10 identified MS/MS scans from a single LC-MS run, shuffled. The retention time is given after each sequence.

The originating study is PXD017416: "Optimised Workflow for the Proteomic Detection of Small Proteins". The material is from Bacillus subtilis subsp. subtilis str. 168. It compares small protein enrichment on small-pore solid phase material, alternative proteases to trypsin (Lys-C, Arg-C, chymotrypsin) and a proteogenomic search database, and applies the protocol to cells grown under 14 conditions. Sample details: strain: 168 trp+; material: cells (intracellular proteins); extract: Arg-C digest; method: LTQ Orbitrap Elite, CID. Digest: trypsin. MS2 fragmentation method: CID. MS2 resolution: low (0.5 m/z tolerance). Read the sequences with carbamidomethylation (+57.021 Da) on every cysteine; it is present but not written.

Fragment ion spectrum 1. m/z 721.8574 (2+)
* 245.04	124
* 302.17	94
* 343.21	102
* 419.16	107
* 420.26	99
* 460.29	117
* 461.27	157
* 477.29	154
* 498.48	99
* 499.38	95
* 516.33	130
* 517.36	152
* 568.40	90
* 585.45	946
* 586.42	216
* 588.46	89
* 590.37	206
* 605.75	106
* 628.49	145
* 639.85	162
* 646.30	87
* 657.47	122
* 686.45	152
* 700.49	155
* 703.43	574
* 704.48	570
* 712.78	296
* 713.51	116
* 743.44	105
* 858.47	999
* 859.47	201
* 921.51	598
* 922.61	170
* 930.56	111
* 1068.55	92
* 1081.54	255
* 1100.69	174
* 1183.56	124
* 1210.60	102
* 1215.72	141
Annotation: 585.45 [y5], 700.49 [y6 +D], 930.56 [y8 +DD], 1100.69 [y10 +GL], 1215.72 [y11 +D], 343.21 [b3 +KVD], 628.49 [b6 +GLD], 743.44 [b7 +D], 858.47 [b8 +D], 1068.55 [b10 +PL], 568.40 [y5-NH3], 586.42 [y5+i], 859.47 [b8+i]
Match: KVDGLDDDPLNNK, very high, 99%
Recorded at 26.5 min

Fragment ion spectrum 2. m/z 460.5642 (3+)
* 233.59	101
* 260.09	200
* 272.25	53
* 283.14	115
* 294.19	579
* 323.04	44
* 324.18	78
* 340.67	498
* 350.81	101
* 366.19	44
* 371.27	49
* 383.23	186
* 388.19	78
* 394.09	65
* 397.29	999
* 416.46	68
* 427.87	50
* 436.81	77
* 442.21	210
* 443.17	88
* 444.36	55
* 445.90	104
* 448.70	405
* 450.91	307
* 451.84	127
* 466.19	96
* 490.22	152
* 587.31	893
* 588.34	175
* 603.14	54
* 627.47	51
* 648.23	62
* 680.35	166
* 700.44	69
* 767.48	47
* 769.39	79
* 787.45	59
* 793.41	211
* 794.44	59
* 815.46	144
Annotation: 490.22 [y3 +WER], 587.31 [y4 +P], 294.19 [y4^2], 700.44 [y5 +L], 350.81 [y5^2], 815.46 [y6 +D], 466.19 [b4], 233.59 [b4^2], 283.14 [b5^2 +V], 680.35 [b6 +D], 340.67 [b6^2], 793.41 [b7 +L], 397.29 [b7^2], 445.90 [b8^2 +P], 448.70 [y7-H2O^2], 388.19 [b7-H2O^2], 436.81 [b8-H2O^2], 588.34 [y4+i], 794.44 [b7+i]
Match: GRHDVDLPWER, very high, 99%
Recorded at 27.9 min

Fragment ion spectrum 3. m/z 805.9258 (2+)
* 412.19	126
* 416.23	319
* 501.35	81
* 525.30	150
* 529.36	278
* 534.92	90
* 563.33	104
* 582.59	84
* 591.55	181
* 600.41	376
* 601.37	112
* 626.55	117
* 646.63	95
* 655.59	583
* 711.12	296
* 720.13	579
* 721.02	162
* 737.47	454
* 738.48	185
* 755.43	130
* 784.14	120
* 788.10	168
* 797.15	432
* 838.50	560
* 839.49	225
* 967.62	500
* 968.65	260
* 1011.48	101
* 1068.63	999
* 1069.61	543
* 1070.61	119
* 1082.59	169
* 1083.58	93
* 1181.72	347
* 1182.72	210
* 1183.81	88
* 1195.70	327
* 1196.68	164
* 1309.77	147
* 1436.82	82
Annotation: 416.23 [y3 +LQR], 529.36 [y4 +I], 600.41 [y5 +A], 737.47 [y6 +H], 838.50 [y7 +T], 967.62 [y8 +E], 1068.63 [y9 +T], 534.92 [y9^2], 1181.72 [y10 +L], 591.55 [y10^2], 1309.77 [y12 +GA], 655.59 [y12^2], 720.13 [y13^2 +E], 1011.48 [b10], 1082.59 [b11 +A], 1195.70 [b12 +I], 1436.82 [b14 +LQ], 646.63 [y12-H2O^2], 711.12 [y13-H2O^2], 412.19 [b5-H2O], 525.30 [b6-H2O], 755.43 [b8-H2O or y14^2], 797.15 [precursor-H2O^2], 601.37 [y5+i], 738.48 [y6+i], 839.49 [y7+i], 968.65 [y8+i], 1069.61 [y9+i], 1083.58 [b11+i], 1182.72 [y10+i], 1196.68 [b12+i]
Match: TAEGALTETHAILQR, very high, 99%
Recorded at 29.1 min

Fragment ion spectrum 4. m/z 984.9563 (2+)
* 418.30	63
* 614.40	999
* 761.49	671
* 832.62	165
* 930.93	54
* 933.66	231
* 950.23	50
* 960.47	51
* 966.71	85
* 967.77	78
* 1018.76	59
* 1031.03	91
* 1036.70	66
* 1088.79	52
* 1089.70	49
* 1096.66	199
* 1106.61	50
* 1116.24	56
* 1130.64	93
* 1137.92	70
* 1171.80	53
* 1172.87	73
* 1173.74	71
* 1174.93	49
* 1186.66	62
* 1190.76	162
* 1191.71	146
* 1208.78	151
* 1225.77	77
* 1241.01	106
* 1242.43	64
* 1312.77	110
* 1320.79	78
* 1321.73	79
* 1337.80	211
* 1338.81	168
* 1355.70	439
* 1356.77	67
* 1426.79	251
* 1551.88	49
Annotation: 418.30 [y3 +ENR], 614.40 [y5 +PV], 761.49 [y6 +F], 832.62 [y7 +A], 933.66 [y8 +T], 1096.66 [y9 +Y], 1225.77 [y10 +E], 1312.77 [y11 +S], 1426.79 [y12 +N], 1036.70 [b9], 1208.78 [b11 +TA], 1355.70 [b12 +F], 1551.88 [b14 +PV], 1190.76 [b11-H2O], 1337.80 [b12-H2O], 1191.71 [b11-H2O+i], 1338.81 [b12-H2O+i], 1356.77 [b12+i]
Match: SNLDINSEYTAFPVENR, high, 90%
Recorded at 41.8 min

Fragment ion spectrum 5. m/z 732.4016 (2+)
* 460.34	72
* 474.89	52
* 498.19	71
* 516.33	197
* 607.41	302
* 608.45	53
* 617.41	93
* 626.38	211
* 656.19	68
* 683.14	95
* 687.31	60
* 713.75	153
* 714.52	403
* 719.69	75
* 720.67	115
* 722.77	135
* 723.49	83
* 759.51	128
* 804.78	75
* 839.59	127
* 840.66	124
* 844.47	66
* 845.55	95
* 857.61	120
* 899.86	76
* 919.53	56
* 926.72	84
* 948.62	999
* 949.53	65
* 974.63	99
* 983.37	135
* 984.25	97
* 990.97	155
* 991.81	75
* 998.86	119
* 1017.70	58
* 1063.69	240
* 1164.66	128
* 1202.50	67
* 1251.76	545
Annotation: 460.34 [y4], 607.41 [y5 +F], 720.67 [y6 +I], 948.62 [y8 +PM], 474.89 [y8^2], 1063.69 [y9 +D], 1164.66 [y10 +T], 1251.76 [y11 +S], 626.38 [y11^2], 683.14 [y12^2 +I], 516.33 [b5], 857.61 [b8 +PMI], 617.41 [y11-H2O^2], 839.59 [b8-H2O], 723.49 [precursor-H2O^2], 608.45 [y5+i], 949.53 [y8+i]
Match: VISTDPMIFATIR, very high, 99%
Recorded at 48.3 min

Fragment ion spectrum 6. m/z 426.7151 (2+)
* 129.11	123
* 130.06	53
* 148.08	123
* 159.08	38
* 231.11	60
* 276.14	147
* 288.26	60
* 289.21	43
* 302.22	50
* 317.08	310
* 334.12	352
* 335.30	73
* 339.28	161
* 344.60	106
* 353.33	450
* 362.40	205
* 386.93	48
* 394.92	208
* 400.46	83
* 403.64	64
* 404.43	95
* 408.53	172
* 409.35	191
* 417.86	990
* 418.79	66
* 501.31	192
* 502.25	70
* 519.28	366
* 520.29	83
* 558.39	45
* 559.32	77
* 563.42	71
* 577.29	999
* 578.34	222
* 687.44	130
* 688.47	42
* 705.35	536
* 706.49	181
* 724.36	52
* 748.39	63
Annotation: 519.28 [y4], 362.40 [y6^2 +GF], 334.12 [b3 +EGF], 563.42 [b5 +TK], 501.31 [y4-H2O], 353.33 [y6-H2O^2], 159.08 [a2], 417.86 [precursor-H2O^2], 520.29 [y4+i]
Match: EGFTKDR, high, 85%
Recorded at 13.3 min

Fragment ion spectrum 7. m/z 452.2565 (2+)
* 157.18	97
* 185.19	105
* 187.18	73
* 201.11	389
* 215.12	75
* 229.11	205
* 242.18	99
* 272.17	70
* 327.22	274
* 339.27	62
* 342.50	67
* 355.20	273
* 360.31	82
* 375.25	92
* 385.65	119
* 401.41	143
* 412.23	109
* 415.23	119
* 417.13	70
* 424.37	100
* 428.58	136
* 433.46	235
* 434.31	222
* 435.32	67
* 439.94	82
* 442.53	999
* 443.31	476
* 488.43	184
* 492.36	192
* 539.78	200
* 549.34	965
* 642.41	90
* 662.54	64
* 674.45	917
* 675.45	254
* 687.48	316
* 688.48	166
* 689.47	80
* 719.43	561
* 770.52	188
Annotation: 272.17 [y2 +PR], 435.32 [y3 +Y], 492.36 [y4 +G], 549.34 [y5 +G], 662.54 [y6 +I], 719.43 [y7 +G], 360.31 [y7^2], 185.19 [b2 +AL], 242.18 [b3 +G], 355.20 [b4 +I], 412.23 [b5 +G], 157.18 [a2 or y1-H2O]
Match: ALGIGGYPR, very high, 99%
Recorded at 26.8 min

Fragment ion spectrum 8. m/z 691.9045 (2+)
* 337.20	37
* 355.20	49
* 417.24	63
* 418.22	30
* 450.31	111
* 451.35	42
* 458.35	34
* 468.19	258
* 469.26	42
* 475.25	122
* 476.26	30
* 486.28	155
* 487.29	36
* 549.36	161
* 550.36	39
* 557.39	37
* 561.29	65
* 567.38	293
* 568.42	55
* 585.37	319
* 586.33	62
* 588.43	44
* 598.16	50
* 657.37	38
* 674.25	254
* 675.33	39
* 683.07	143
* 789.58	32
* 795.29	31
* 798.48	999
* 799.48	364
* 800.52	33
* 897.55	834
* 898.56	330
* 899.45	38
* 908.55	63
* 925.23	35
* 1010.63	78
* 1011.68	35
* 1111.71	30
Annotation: 418.22 [y4], 475.25 [y5 +G], 588.43 [y6 +I], 798.48 [y8 +PI], 897.55 [y9 +V], 1010.63 [y10 +I], 1111.71 [y11 +T], 486.28 [b5], 585.37 [b6 +V], 908.55 [b9 +PII], 355.20 [b4-H2O], 468.19 [b5-H2O], 567.38 [b6-H2O], 458.35 [a5], 557.39 [a6], 683.07 [precursor-H2O^2], 476.26 [y5+i], 487.29 [b5+i], 568.42 [b6-H2O+i], 586.33 [b6+i], 799.48 [y8+i], 898.56 [y9+i], 1011.68 [y10+i]
Match: GLTTIVPIIGGGER, very high, 99%
Recorded at 47.1 min

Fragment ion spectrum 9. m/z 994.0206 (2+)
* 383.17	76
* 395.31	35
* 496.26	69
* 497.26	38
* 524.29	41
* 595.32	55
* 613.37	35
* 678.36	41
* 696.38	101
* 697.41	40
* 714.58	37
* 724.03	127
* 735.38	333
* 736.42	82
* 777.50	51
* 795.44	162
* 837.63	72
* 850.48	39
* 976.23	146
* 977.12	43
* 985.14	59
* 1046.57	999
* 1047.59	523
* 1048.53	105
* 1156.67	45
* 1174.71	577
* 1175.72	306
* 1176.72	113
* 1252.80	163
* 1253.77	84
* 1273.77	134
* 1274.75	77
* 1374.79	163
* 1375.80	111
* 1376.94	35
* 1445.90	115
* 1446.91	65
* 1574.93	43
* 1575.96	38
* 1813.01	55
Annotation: 735.38 [y7], 850.48 [y8 +D], 1046.57 [y10 +PV], 1174.71 [y11 +K], 1273.77 [y12 +V], 1374.79 [y13 +T], 1445.90 [y14 +A], 1574.93 [y15 +E], 837.63 [y16^2 +V], 613.37 [b6], 1252.80 [b12], 1813.01 [b18], 1156.67 [y11-H2O], 395.31 [b4-H2O], 524.29 [b5-H2O], 595.32 [b6-H2O], 696.38 [b7-H2O], 795.44 [b8-H2O], 985.14 [precursor-H2O^2], 697.41 [b7-H2O+i], 736.42 [y7+i], 1047.59 [y10+i], 1175.72 [y11+i], 1253.77 [b12+i], 1274.75 [y12+i], 1375.80 [y13+i], 1446.91 [y14+i], 1575.96 [y15+i]
Match: EAIVEATVKPVDASSLSDR, very high, 99%
Recorded at 34.8 min

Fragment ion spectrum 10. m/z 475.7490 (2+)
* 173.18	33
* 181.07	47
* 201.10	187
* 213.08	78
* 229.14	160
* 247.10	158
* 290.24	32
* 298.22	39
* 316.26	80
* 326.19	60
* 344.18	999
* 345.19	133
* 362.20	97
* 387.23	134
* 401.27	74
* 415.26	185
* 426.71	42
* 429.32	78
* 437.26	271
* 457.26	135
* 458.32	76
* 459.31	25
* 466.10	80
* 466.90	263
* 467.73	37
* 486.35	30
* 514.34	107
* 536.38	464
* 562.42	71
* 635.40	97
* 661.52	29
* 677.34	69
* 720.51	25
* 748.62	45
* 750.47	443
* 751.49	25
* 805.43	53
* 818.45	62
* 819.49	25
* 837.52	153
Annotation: 290.24 [y2 +DR], 437.26 [y3 +F], 536.38 [y4 +V], 635.40 [y5 +V], 750.47 [y6 +D], 837.52 [y7 +S], 201.10 [b2 +IS], 316.26 [b3 +D], 415.26 [b4 +V], 514.34 [b5 +V], 661.52 [b6 +F], 298.22 [b3-H2O], 173.18 [a2], 387.23 [a4], 486.35 [a5], 466.90 [precursor-H2O^2], 751.49 [y6+i]
Match: ISDVVFDR, very high, 99%
Recorded at 29.7 min